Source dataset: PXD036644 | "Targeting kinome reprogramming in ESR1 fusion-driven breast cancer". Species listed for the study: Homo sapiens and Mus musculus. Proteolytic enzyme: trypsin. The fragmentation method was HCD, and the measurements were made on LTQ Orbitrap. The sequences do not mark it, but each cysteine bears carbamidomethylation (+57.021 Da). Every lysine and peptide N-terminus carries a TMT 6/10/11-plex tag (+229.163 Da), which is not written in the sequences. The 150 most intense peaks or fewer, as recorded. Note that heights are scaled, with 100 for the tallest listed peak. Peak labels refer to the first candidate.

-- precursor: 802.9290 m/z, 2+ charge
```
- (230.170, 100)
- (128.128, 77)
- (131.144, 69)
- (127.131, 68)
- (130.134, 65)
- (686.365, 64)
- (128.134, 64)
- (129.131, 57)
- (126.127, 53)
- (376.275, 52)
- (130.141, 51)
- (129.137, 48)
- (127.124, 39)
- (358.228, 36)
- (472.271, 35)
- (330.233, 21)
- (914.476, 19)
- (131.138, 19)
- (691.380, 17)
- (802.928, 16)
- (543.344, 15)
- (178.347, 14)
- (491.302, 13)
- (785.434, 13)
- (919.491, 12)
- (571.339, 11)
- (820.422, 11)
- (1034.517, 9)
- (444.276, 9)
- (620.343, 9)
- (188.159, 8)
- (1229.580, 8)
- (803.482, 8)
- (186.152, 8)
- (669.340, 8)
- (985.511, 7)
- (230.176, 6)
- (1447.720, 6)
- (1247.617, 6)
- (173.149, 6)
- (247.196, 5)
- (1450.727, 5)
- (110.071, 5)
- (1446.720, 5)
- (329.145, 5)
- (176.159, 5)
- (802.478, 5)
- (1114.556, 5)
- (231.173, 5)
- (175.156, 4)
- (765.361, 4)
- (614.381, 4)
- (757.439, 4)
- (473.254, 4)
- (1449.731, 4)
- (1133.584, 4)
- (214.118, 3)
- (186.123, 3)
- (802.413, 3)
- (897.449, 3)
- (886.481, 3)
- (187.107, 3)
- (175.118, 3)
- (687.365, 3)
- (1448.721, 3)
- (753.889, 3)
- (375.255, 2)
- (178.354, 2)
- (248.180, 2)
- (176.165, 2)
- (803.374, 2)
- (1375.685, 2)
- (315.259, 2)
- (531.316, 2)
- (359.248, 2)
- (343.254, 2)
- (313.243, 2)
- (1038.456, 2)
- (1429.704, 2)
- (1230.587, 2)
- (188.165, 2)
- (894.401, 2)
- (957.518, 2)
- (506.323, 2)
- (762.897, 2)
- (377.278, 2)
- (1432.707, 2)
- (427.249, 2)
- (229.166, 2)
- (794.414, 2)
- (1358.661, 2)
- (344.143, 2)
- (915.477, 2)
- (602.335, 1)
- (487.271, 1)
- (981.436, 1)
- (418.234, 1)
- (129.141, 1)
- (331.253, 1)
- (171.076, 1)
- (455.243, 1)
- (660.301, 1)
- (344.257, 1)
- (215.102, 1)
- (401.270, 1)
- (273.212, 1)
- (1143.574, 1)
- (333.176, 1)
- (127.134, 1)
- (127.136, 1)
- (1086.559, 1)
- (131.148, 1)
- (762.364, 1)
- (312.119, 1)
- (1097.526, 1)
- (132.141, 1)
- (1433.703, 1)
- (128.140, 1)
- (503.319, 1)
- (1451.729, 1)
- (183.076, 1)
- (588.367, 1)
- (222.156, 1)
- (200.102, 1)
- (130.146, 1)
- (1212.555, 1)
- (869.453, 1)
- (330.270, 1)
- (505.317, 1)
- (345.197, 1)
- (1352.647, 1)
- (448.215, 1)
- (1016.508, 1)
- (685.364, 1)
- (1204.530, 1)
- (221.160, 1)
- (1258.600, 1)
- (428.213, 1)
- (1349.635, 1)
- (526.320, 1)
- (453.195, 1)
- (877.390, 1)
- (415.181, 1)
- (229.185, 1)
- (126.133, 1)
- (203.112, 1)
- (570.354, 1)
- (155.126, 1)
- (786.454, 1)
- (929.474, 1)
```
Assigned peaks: 376.275 [y1 +K], 491.302 [y2 +D], 620.343 [y3 +E], 691.380 [y4 +A], 820.422 [y5 +E], 919.491 [y6 +V], 1034.517 [y7 +D], 1133.584 [y8 +V], 1247.617 [y9 +N], 358.228 [b1 +Q], 472.271 [b2 +N], 571.339 [b3 +V], 686.365 [b4 +D], 785.434 [b5 +V], 914.476 [b6 +E], 985.511 [b7 +A], 1114.556 [b8 +E], 1229.580 [b9 +D], 359.248 [y1-NH3], 602.335 [y3-H2O], 1016.508 [y7-H2O], 455.243 [b2-NH3], 669.340 [b4-NH3], 897.449 [b6-NH3], 1097.526 [b8-NH3], 1212.555 [b9-NH3], 330.233 [a1], 444.276 [a2], 543.344 [a3], 757.439 [a5], 886.481 [a6], 957.518 [a7], 1086.559 [a8], 794.414 [prec-NH3++], 802.928 [prec++], 186.123 [int. NV-CO], 187.107 [int. VD-CO], 214.118 [int. NV], 215.102 [int. VD], 329.145 [int. NVD], 344.143 [int. DVE], 415.181 [int. DVEA], 428.213 [int. NVDV], 230.170 [cleaved tag], 126.127 [tag reporter], 126.133 [tag reporter], 127.124 [tag reporter], 127.131 [tag reporter], 127.134 [tag reporter], 127.136 [tag reporter], 128.128 [tag reporter], 128.134 [tag reporter], 128.140 [tag reporter], 129.131 [tag reporter], 129.137 [tag reporter], 129.141 [tag reporter], 130.134 [tag reporter], 130.141 [tag reporter], 130.146 [tag reporter], 131.138 [tag reporter], 131.144 [tag reporter], 131.148 [tag reporter], 132.141 [tag reporter 13C], 231.173 [cleaved tag 13C], 377.278 [y1 13C], 687.365 [b4 13C], 915.477 [b6 13C], 1230.587 [b9 13C]
Rank 1: QNVDVEAEDK
Estimated confidence: near certain
Close rivals: none
Mods: only the fixed ones
Formula: C62[13C]8H115N15[15N]2O25
Precursor error: -1.5 ppm
Share of listed intensity explained: 85%
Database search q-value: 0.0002
Residues whose order the peaks leave open: none